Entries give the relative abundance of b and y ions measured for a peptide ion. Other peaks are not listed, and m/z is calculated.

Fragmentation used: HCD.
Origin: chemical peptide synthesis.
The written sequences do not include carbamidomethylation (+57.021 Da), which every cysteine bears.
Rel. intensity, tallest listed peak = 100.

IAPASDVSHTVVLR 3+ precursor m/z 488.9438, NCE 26
pic 175.119 intensité 2 <y1>
pic 185.128 intensité 16 <b2>
pic 282.181 intensité 1 <b3>
pic 288.203 intensité 1 <y2>
pic 362.727 intensité 2 <y6²⁺>
pic 387.271 intensité 3 <y3>
pic 406.243 intensité 1 <y7²⁺>
pic 455.777 intensité 4 <y8²⁺>
pic 486.340 intensité 4 <y4>
pic 513.291 intensité 2 <y9²⁺>
pic 556.807 intensité 24 <y10²⁺>
pic 587.388 intensité 8 <y5>
pic 592.325 intensité 23 <y11²⁺>
pic 640.852 intensité 100 <y12²⁺>
pic 676.370 intensité 11 <y13²⁺>
pic 724.446 intensité 3 <y6>
pic 811.478 intensité 6 <y7>
pic 910.547 intensité 1 <y8>
pic 1025.574 intensité 1 <y9>
pic 1112.606 intensité 2 <y10>
pic 1183.643 intensité 1 <y11>

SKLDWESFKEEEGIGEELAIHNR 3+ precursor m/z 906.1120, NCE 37
pic 175.119 intensité 20 <y1>
pic 213.614 intensité 3 <y3²⁺>
pic 216.134 intensité 45 <b2>
pic 270.156 intensité 2 <y4²⁺>
pic 289.162 intensité 17 <y2>
pic 305.675 intensité 3 <y5²⁺>
pic 329.218 intensité 20 <b3>
pic 362.217 intensité 2 <y6²⁺>
pic 426.221 intensité 49 <y3>
pic 426.738 intensité 2 <y7²⁺>
pic 444.245 intensité 19 <b4>
pic 519.770 intensité 2 <y9²⁺>
pic 539.305 intensité 33 <y4>
pic 610.342 intensité 52 <y5>
pic 625.806 intensité 2 <b10²⁺>
pic 630.325 intensité 7 <b5>
pic 669.344 intensité 2 <y12²⁺>
pic 690.328 intensité 2 <b11²⁺>
pic 723.426 intensité 36 <y6>
pic 759.367 intensité 7 <b6>
pic 783.360 intensité 2 <b13²⁺>
pic 846.399 intensité 4 <b7>
pic 852.469 intensité 36 <y7>
pic 862.434 intensité 7 <y15²⁺>
pic 935.968 intensité 2 <y16²⁺>
pic 979.484 intensité 6 <y17²⁺>
pic 981.511 intensité 19 <y8>
pic 993.468 intensité 6 <b8>
pic 1038.533 intensité 100 <y9>
pic 1044.006 intensité 3 <y18²⁺>
pic 1121.563 intensité 4 <b9>
pic 1137.045 intensité 3 <y19²⁺>
pic 1151.617 intensité 12 <y10>
pic 1194.559 intensité 3 <y20²⁺>
pic 1208.638 intensité 34 <y11>
pic 1250.605 intensité 2 <b10>
pic 1251.101 intensité 2 <y21²⁺>
pic 1337.681 intensité 16 <y12>
pic 1379.648 intensité 1 <b11>
pic 1466.723 intensité 12 <y13>
pic 1565.712 intensité 2 <b13>
pic 1595.766 intensité 14 <y14>
pic 1723.861 intensité 4 <y15>
pic 1957.961 intensité 2 <y17>

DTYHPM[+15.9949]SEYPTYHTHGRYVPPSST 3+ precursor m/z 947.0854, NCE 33
pic 120.066 intensité 3 <y1>
pic 207.098 intensité 5 <y2>
pic 217.082 intensité 3 <b2>
pic 391.182 intensité 14 <y4>
pic 488.235 intensité 100 <y5>
pic 517.204 intensité 31 <b4>
pic 587.304 intensité 2 <y6>
pic 850.413 intensité 5 <y15²⁺>
pic 963.489 intensité 10 <y9>
pic 977.367 intensité 5 <b8>
pic 1039.982 intensité 3 <y18²⁺>
pic 1045.445 intensité 3 <b17²⁺>
pic 1100.548 intensité 14 <y10>
pic 1113.500 intensité 5 <y19²⁺>
pic 1126.976 intensité 5 <b18²⁺>
pic 1140.430 intensité 9 <b9>
pic 1162.026 intensité 6 <y20²⁺>
pic 1176.511 intensité 7 <b19²⁺>
pic 1201.596 intensité 12 <y11>
pic 1338.655 intensité 5 <y12>

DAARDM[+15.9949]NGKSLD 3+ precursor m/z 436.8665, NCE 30
pic 134.045 intensité 50 <y1>
pic 187.071 intensité 39 <b2>
pic 247.129 intensité 10 <y2>
pic 265.122 intensité 5 <b5²⁺>
pic 334.161 intensité 4 <y3>
pic 414.210 intensité 7 <b4>
pic 462.256 intensité 9 <y4>
pic 519.277 intensité 16 <y5>
pic 526.245 intensité 13 <y9²⁺>
pic 529.237 intensité 6 <b5>
pic 531.735 intensité 6 <b10²⁺>
pic 561.764 intensité 100 <y10²⁺>
pic 597.283 intensité 15 <y11²⁺>
pic 633.320 intensité 6 <y6>
pic 676.272 intensité 5 <b6>
pic 847.336 intensité 4 <b8>

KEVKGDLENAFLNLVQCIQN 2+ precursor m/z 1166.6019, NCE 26
pic 258.145 intensité 4 <b2>
pic 261.119 intensité 32 <y2>
pic 357.213 intensité 11 <b3>
pic 374.203 intensité 13 <y3>
pic 485.308 intensité 23 <b4>
pic 534.234 intensité 38 <y4>
pic 657.357 intensité 22 <b6>
pic 662.293 intensité 67 <y5>
pic 729.883 intensité 10 <b13²⁺>
pic 761.361 intensité 21 <y6>
pic 770.441 intensité 13 <b7>
pic 786.425 intensité 20 <b14²⁺>
pic 835.959 intensité 22 <b15²⁺>
pic 874.445 intensité 11 <y7>
pic 899.483 intensité 24 <b8>
pic 899.989 intensité 29 <b16²⁺>
pic 980.004 intensité 65 <b17²⁺>
pic 988.488 intensité 17 <y8>
pic 988.499 intensité 17 <y17²⁺>
pic 1013.526 intensité 17 <b9>
pic 1036.546 intensité 100 <b18²⁺>
pic 1084.563 intensité 47 <b10>
pic 1100.575 intensité 96 <b19²⁺>
pic 1101.572 intensité 16 <y9>
pic 1102.554 intensité 4 <y19²⁺>
pic 1231.632 intensité 30 <b11>
pic 1248.641 intensité 5 <y10>
pic 1344.716 intensité 24 <b12>
pic 1458.759 intensité 7 <b13>
pic 1571.843 intensité 4 <b14>

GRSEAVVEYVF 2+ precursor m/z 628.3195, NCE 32
pic 166.086 intensité 20 <y1>
pic 265.155 intensité 11 <y2>
pic 350.193 intensité 5 <b7²⁺>
pic 414.714 intensité 7 <b8²⁺>
pic 430.204 intensité 2 <b4>
pic 496.246 intensité 1 <b9²⁺>
pic 501.242 intensité 3 <b5>
pic 600.310 intensité 20 <b6>
pic 699.378 intensité 23 <b7>
pic 828.421 intensité 100 <b8>
pic 991.484 intensité 58 <b9>
pic 1090.553 intensité 6 <b10>

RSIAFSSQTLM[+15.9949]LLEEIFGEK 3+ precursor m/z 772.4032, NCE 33
pic 147.113 intensité 22 <y1>
pic 333.177 intensité 46 <y3>
pic 480.245 intensité 45 <y4>
pic 489.754 intensité 12 <b9²⁺>
pic 546.296 intensité 43 <b10²⁺>
pic 593.329 intensité 21 <y5>
pic 722.372 intensité 29 <y6>
pic 851.415 intensité 100 <y7>
pic 964.499 intensité 78 <y8>
pic 978.500 intensité 86 <b9>
pic 1077.583 intensité 62 <y9>
pic 1091.584 intensité 28 <b10>
pic 1224.618 intensité 28 <y10>

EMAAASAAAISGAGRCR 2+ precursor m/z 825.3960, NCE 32
pic 175.119 intensité 46 <y1>
pic 261.090 intensité 43 <b2>
pic 332.127 intensité 89 <b3>
pic 403.165 intensité 89 <b4>
pic 548.272 intensité 26 <y4>
pic 659.836 intensité 36 <y14²⁺>
pic 695.354 intensité 25 <y15²⁺>
pic 760.875 intensité 100 <y16²⁺>
pic 763.363 intensité 78 <y7>
pic 774.345 intensité 27 <b9>
pic 947.484 intensité 82 <y9>
pic 1176.590 intensité 27 <y12>

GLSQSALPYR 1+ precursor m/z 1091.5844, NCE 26
pic 175.119 intensité 54 <y1>
pic 435.235 intensité 100 <y3>
pic 544.273 intensité 56 <b6>
pic 548.319 intensité 31 <y4>
pic 657.357 intensité 90 <b7>
pic 706.388 intensité 15 <y6>
pic 834.447 intensité 18 <y7>
pic 917.473 intensité 17 <b9>